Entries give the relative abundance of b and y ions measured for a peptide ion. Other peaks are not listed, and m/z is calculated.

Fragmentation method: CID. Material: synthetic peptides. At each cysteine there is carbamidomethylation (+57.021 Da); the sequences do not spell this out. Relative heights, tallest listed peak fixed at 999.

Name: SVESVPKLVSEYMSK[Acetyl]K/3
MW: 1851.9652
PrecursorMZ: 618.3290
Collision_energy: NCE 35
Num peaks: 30
187.1077 30 b2
316.1503 20 b3
317.2183 30 y2
349.6807 30 y5++
403.1823 10 b4
404.2504 90 y3
414.2020 20 y6++
457.7180 50 y7++
470.2791 20 b9++
502.2508 50 b5
513.7951 50 b10++
535.2908 120 y4
563.7943 30 y9++
578.3164 40 b11++
599.3035 60 b6
659.8481 90 b12++
676.3682 440 y11++
698.3542 100 y5
725.3683 70 b13++
725.9023 40 y12++
727.3985 10 b7
769.4183 250 y13++
827.3968 40 y6
833.9396 999 y14++
840.4825 30 b8
853.9371 40 b15++
914.4288 60 y7
939.5510 40 b9
1026.5830 10 b10
1155.6256 30 b11

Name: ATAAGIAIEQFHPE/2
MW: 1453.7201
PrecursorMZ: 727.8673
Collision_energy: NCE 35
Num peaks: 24
245.1132 80 y2
315.1663 30 b4
372.1878 30 b5
382.1721 150 y3
485.2718 180 b6
529.2405 220 y4
542.2771 20 y9++
556.3090 190 b7
605.8144 60 b12++
641.8250 90 y12++
654.3408 20 b13++
657.2991 390 y5
669.3930 230 b8
692.3488 20 y13++
786.3417 689 y6
798.4356 210 b9
899.4258 609 y7
926.4942 180 b10
970.4629 999 y8
1073.5626 190 b11
1083.5470 100 y9
1140.5684 190 y10
1210.6215 140 b12
1211.6055 120 y11

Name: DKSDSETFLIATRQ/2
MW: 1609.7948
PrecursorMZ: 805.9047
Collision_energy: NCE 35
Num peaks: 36
244.1292 40 b2
303.1775 50 y2
331.1612 60 b3
382.1589 20 b7++
404.2252 140 y3
424.7531 20 y7++
446.1881 130 b4
455.6931 10 b8++
475.2623 679 y4
512.2351 10 b9++
533.2202 100 b5
539.7982 10 y9++
568.7772 10 b10++
583.3142 20 y10++
588.3464 440 y5
604.2957 20 b11++
640.8277 30 y11++
654.8195 20 b12++
662.2628 190 b6
684.3437 60 y12++
701.4304 370 y6
732.8701 999 b13++
748.3912 589 y13++
763.3104 90 b7
848.4988 300 y7
910.3788 120 b8
949.5466 370 y8
1023.4630 230 b9
1078.5891 160 y9
1136.5470 470 b10
1165.6212 310 y10
1207.5841 130 b11
1280.6481 170 y11
1308.6318 60 b12
1367.6802 430 y12
1464.7329 110 b13

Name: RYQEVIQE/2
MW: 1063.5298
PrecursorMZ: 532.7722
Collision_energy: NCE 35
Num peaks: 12
276.1190 400 y2
338.6743 70 b5++
389.2031 330 y3
395.2163 440 b6++
448.2303 50 b3
459.2456 380 b7++
488.2715 60 y4
577.2729 70 b4
617.3141 30 y5
676.3413 749 b5
789.4254 999 b6
917.4839 480 b7